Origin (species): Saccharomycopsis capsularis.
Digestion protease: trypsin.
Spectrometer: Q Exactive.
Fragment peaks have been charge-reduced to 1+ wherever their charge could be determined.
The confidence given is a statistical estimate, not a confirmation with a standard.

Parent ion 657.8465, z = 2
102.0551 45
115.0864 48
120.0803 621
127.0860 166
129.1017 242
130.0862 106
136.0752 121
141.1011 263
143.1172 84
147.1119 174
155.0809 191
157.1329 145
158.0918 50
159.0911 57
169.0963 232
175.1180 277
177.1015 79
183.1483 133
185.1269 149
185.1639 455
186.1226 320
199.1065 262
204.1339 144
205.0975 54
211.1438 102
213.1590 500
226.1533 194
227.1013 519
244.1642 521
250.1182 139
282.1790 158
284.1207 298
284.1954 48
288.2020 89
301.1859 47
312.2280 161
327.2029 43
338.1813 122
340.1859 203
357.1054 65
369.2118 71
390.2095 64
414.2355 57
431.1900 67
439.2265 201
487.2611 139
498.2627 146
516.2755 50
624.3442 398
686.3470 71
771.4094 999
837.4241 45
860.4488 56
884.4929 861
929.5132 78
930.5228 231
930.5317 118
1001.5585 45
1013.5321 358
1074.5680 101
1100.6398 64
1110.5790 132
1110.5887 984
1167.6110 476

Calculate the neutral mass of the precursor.
1313.678 Da, found by subtracting 1.00728 from the m/z and multiplying the difference by 2.

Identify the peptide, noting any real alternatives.
1. FGPELFK(+57.02)TYR	0.90

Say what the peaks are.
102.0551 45 imm. E
115.0864 48 ?
120.0803 621 imm. F
127.0860 166 int. GP-CO
129.1017 242 ?
130.0862 106 ?
136.0752 121 imm. Y
141.1011 263 ?
143.1172 84 ?
147.1119 174 ?
155.0809 191 int. GP
157.1329 145 ?
158.0918 50 y(1)-NH3
159.0911 57 ?
169.0963 232 ?
175.1180 277 y(1)
177.1015 79 a(2)
183.1483 133 ?
185.1269 149 ?
185.1639 455 ?
186.1226 320 ?
199.1065 262 int. PE-CO
204.1339 144 ?
205.0975 54 b(2)
211.1438 102 ?
213.1590 500 ?
226.1533 194 ?
227.1013 519 int. PE
244.1642 521 ?
250.1182 139 ?
282.1790 158 ?
284.1207 298 int. GPE
284.1954 48 ?
288.2020 89 ?
301.1859 47 ?
312.2280 161 ?
327.2029 43 ?
338.1813 122 y(2)
340.1859 203 int. PEL
357.1054 65 ?
369.2118 71 ?
390.2095 64 ?
414.2355 57 ?
431.1900 67 b(4)
439.2265 201 y(3)
487.2611 139 ?
498.2627 146 y(7)-H2O²⁺
516.2755 50 ?
624.3442 398 y(4)
686.3470 71 ?
771.4094 999 y(5)
837.4241 45 ?
860.4488 56 ?
884.4929 861 y(6)
929.5132 78 ?
930.5228 231 ?
930.5317 118 ?
1001.5585 45 ?
1013.5321 358 y(7)
1074.5680 101 ?
1100.6398 64 ?
1110.5790 132 ?
1110.5887 984 y(8)
1167.6110 476 y(9)